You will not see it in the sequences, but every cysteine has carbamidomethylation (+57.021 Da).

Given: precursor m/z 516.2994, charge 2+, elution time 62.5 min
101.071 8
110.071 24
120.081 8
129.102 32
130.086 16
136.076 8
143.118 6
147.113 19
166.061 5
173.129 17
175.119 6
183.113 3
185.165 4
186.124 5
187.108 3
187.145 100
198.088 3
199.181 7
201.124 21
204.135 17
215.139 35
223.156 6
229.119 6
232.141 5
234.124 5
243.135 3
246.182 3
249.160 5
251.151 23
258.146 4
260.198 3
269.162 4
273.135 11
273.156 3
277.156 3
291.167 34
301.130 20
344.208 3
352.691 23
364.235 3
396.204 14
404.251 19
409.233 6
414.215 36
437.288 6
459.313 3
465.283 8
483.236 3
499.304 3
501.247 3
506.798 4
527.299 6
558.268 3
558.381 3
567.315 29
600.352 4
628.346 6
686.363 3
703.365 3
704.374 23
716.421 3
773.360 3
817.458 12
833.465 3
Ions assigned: 147.11 y1+ +K, 204.14 y2+ +G, 291.17 y3+ +S, 404.25 y4+ +I, 567.32 y5+ +Y, 704.37 y6+ +H, 352.69 y6++, 817.46 y7+ +L, 409.23 y7++, 215.14 b2+ +TL, 465.28 b4+ +LH, 628.35 b5+ +Y, 129.10 y1-H2O+, 130.09 y1-NH3+, 186.12 y2-H2O+, 187.11 y2-NH3+, 273.16 y3-H2O+, 686.36 y6-H2O+, 187.15 a2+, 437.29 a4+, 600.35 a5+, 173.13 internal IS-CO, 183.11 internal IS-H2O, 201.12 internal IS, 223.16 internal LH-CO, 249.16 internal YI-CO, 251.15 internal LH, 258.15 internal ISG, 273.14 internal HY-CO, 277.16 internal YI, 301.13 internal HY, 364.24 internal LLH, 414.22 internal LHY, 501.25 internal HYIS, 527.30 internal LLHY, 110.07 immonium H, 136.08 immonium Y
Plausible peptides:
- TLLHYISGK [99%]
Mods: none; Chemical formula: C48H78N12O13; Calculated monoisotopic mass: 1030.5811 Da; Precursor error: +3.0 ppm; Share of listed intensity explained: 83%; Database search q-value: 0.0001; Organism: Fusobacterium nucleatum; Order taken from the database: T1-L2

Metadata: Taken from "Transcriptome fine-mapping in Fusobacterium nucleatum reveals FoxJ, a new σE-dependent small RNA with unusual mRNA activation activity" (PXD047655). The sample derives from Fusobacterium nucleatum subsp. nucleatum ATCC 23726. The sample: strain: ATCC 23726; material: cells; genome: NZ_CP028109.1. Protein digestion was performed with trypsin. Run on Orbitrap Fusion, fragmented with HCD.